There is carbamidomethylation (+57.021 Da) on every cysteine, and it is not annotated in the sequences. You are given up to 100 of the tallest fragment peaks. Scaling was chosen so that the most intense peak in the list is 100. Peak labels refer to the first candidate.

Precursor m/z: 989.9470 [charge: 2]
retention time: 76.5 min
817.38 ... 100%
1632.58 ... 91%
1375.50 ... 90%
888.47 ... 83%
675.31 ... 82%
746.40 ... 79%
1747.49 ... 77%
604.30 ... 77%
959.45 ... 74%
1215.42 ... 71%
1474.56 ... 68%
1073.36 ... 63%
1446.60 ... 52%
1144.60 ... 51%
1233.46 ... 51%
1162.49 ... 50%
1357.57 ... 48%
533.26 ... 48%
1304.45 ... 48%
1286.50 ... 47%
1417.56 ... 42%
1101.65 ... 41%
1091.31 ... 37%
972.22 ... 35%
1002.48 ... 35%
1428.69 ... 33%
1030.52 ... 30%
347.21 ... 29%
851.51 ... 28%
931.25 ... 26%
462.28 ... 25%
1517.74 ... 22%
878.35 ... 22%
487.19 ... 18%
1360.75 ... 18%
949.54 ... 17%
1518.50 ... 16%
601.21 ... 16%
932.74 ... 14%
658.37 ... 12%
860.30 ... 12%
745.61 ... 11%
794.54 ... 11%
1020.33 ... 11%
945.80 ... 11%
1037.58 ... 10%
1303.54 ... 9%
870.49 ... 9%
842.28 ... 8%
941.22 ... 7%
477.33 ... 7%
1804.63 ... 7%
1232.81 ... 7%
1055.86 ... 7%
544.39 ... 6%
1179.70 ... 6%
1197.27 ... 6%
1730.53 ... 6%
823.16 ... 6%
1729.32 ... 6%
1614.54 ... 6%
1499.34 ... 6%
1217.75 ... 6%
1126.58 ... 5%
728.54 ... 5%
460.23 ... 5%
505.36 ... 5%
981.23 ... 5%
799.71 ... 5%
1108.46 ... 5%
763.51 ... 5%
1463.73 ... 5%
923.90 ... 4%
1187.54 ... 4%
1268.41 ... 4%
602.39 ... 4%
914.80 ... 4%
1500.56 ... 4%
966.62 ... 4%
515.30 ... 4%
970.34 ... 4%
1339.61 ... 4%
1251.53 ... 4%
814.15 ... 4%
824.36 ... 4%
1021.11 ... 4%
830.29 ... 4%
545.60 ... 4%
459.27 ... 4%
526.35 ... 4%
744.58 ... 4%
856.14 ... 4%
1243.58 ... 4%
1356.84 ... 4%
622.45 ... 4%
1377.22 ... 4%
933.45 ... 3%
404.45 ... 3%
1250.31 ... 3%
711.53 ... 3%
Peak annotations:
347.21	y3+
462.28	y4+
533.26	y5+
604.30	y6+
675.31	y7+
746.40	y8+
817.38	y9+
888.47	y10+
959.45	y11+
1030.52	y12+
1101.65	y13+
1303.54	y15+
1360.75	y16+
1417.56	y17+
1474.56	y18+
794.54	y19++
851.51	y21++
932.74	y22++
505.36	b6+
878.35	b11+
949.54	b12+
1020.33	b13+
1091.31	b14+
1162.49	b15+
1233.46	b16+
1304.45	b17+
1375.50	b18+
1446.60	b19+
1517.74	b20+
1632.58	b21+
1747.49	b22+
1804.63	b23+
515.30	y5-H2O+
870.49	y10-H2O+
487.19	b6-H2O+
544.39	b7-H2O+
601.21	b8-H2O+
860.30	b11-H2O+
931.25	b12-H2O+
1002.48	b13-H2O+
1073.36	b14-H2O+
1215.42	b16-H2O+
1357.57	b18-H2O+
1428.69	b19-H2O+
1614.54	b21-H2O+
477.33	a6+
658.37	b9-H2O+ or y7-NH3+
1286.50	b17-H2O+ or y15-NH3+
602.39	b8-H2O+ isotope
Best candidate: GGYGGLGGGSDAAAAAAAAADS[Formyl]GR (high, 90%)
Bonds covered: 20 of 23
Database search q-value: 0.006
Measured neutral mass: 1977.879 Da
Order not shown by the fragments: S10-D11

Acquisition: Source organism: Trichonephila clavipes. Sample details: material: dragline silk. Proteins were cut into peptides with trypsin. Measured on LTQ Orbitrap. Low-resolution MS/MS; allow 0.5 m/z on fragment masses.